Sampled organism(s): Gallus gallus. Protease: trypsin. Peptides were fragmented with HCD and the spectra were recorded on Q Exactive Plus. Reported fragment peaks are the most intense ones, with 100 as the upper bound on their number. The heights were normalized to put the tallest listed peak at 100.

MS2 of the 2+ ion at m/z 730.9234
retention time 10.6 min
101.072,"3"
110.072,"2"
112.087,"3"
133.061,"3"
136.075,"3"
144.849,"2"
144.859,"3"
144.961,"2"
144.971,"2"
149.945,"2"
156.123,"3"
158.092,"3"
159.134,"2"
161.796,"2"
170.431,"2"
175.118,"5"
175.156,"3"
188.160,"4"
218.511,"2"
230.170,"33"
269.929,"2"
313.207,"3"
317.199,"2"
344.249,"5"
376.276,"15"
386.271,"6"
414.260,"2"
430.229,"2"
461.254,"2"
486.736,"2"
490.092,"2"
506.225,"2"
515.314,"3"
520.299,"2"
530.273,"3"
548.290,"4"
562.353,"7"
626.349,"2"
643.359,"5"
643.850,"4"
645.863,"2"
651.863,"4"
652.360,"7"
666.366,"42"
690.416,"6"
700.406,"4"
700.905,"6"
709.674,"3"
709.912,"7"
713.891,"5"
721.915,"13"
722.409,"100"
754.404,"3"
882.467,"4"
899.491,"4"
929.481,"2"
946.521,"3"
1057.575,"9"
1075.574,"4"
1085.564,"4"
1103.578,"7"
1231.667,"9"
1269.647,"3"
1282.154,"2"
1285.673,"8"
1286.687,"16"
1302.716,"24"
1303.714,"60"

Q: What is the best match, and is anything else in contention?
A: [+229.1629]-REQQQWK[+229.1629]
How sure: probable, 95%
Competing matches: none in contention

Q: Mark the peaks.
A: 376.276 [y1], 562.353 [y2], 690.416 [y3], 946.521 [y5], 1075.574 [y6], 386.271 [b1], 515.314 [b2], 899.491 [b5], 1085.564 [b6], 1057.575 [y6-H2O], 626.349 [b3-NH3], 754.404 [b4-NH3], 882.467 [b5-NH3], 721.915 [precursor-H2O 2+], 722.409 [precursor-NH3 2+], 101.072 [imm. Q], 112.087 [imm. R-NH3], 230.170 [intact tag]

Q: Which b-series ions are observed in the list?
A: b1, b2, b5 and b6.